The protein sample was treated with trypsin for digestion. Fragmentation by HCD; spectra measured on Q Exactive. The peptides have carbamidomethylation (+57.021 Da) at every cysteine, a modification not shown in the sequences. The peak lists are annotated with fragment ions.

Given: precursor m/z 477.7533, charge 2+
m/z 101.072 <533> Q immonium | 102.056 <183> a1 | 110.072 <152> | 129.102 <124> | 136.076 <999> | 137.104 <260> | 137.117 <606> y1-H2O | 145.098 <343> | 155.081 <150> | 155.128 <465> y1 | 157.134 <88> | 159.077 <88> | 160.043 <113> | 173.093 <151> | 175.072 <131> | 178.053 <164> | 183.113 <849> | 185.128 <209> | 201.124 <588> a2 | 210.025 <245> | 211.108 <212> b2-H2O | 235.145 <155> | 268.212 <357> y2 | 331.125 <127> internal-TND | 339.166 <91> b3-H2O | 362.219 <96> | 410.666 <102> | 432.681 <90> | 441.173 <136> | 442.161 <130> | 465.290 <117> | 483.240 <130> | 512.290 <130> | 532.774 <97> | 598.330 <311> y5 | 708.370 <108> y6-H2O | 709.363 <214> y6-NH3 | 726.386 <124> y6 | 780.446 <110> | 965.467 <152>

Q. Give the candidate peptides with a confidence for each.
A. EVQTNDLK(+8.01)
Probability: 99%

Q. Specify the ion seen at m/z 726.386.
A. The ion y6 gives the peak at m/z 726.386; it corresponds to the last 6 residues (QTNDLK), charge 1+.

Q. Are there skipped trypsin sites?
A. No.

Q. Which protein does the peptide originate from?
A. Small ribosomal subunit protein eS1 (RPS3A, P61247, Homo sapiens), residues 175 to 182.

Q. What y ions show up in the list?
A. y1, y2, y5 and y6.